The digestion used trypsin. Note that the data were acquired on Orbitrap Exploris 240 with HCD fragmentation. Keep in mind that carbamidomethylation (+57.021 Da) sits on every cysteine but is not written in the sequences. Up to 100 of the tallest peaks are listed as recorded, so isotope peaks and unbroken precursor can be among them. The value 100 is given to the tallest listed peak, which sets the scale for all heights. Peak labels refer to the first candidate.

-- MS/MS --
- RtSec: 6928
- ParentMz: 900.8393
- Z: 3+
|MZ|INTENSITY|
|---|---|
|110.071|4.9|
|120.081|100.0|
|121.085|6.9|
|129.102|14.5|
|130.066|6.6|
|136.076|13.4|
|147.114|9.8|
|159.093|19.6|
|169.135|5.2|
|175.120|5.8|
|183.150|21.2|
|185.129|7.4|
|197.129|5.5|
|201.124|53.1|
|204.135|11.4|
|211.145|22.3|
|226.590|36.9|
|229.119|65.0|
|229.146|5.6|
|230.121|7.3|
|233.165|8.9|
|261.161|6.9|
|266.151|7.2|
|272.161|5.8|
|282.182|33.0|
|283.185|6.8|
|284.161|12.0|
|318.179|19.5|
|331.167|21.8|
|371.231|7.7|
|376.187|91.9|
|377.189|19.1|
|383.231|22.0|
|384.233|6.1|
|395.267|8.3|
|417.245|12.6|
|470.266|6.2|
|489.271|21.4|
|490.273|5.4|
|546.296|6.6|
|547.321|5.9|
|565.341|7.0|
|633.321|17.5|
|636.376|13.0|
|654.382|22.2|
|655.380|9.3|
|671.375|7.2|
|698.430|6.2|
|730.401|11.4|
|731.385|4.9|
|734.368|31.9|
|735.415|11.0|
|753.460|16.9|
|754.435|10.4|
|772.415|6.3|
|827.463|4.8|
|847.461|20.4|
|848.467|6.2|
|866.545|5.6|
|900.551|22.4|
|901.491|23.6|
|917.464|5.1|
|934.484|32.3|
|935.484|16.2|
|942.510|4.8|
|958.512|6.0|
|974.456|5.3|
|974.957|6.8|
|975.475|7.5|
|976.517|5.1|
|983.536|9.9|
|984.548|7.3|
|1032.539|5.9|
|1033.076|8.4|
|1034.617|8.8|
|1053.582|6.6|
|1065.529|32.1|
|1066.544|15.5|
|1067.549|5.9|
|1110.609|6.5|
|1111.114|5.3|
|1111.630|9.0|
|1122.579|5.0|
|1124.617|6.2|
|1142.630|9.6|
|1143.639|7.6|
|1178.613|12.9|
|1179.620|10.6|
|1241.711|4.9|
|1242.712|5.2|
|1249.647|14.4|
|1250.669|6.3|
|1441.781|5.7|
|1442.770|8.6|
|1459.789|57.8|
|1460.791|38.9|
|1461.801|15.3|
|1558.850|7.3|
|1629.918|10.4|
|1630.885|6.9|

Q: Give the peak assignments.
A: 147.114: y1 +K, 204.135: y2 +G, 318.179: y3 +N, 417.245: y4 +V, 546.296: y5 +E, 633.321: y6 +S, 734.368: y7 +T, 847.461: y8 +L, 934.484: y9 +S, 1065.529: y10 +M, 1178.613: y11 +L, 1249.647: y12 +A, 1459.789: y14 +PL, 730.401: y14^2+, 1558.850: y15 +V, 1629.918: y16 +A, 229.119: b2 +DL, 376.187: b3 +F, 489.271: b4 +L, 772.415: b7 +PSV, 958.512: b9 +VS, 1142.630: b11 +LA, 1241.711: b12 +V, 129.102: y1-H2O, 917.464: y9-NH3, 1441.781: y14-H2O, 1442.770: y14-NH3, 1053.582: b10-H2O, 1124.617: b11-H2O, 201.124: a2, 169.135: internal-VP-CO, 183.150: internal-LP-CO, 185.129: internal-LA, 197.129: internal-VP, 211.145: internal-LP, 233.165: internal-LF-CO, 261.161: internal-LF, 266.151: internal-PSV-H2O, 272.161: internal-SLA, 282.182: internal-PLA, 284.161: internal-PSV, 371.231: internal-VSLA, 383.231: internal-PSVV, 395.267: internal-PLAL, 120.081: immonium F, 121.085: immonium F M+1, 230.121: b2 M+1, 283.185: internal-PLA M+1, 377.189: b3 M+1, 384.233: internal-PSVV M+1, 490.273: b4 M+1, 848.467: y8 M+1, 935.484: y9 M+1, 1143.639: b11 M+1, 1179.620: y11 M+1, 1242.712: b12 M+1, 1460.791: y14 M+1, 1461.801: y14 M+2

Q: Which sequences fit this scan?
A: DLFLPSVVSLAVPLALMSLTSEVNGK
ID confidence: 0.99

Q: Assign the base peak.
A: The m/z 120.081 peak is immonium F, meaning the immonium ion of phenylalanine.

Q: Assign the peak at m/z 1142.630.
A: m/z: 1142.630 | Ion: b11 | Description: the first 11 residues (DLFLPSVVSLA), charge 1+